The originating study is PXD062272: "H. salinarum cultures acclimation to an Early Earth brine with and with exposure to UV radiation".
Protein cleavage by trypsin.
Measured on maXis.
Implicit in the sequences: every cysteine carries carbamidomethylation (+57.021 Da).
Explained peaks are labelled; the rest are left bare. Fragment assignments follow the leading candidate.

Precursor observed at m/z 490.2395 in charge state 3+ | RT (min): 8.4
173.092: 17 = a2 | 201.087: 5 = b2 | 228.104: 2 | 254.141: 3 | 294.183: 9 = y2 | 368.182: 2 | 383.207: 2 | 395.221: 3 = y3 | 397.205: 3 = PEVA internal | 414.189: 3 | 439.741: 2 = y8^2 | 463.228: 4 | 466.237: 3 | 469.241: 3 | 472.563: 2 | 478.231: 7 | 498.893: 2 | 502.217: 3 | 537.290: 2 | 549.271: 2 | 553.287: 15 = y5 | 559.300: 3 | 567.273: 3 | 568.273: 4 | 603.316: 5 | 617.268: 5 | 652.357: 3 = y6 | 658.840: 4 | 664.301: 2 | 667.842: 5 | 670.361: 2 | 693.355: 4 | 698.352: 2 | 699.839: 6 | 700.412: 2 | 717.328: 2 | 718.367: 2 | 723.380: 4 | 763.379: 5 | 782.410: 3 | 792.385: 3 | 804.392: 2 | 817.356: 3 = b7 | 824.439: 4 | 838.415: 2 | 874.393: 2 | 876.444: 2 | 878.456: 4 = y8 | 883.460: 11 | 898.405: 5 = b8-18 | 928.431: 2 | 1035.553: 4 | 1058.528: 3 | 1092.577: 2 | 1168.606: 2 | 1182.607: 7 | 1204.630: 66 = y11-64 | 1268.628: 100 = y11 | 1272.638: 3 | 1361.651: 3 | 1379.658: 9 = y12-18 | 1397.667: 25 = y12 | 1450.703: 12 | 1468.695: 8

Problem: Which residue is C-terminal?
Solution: K, lysine.

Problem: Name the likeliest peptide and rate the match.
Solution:
1. AESM(+15.99)RPEVASTFK: 98%

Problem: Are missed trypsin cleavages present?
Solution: Missed cleavages: none.

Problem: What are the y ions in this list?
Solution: y2, y3, y5, y6, y8, y11 and y12.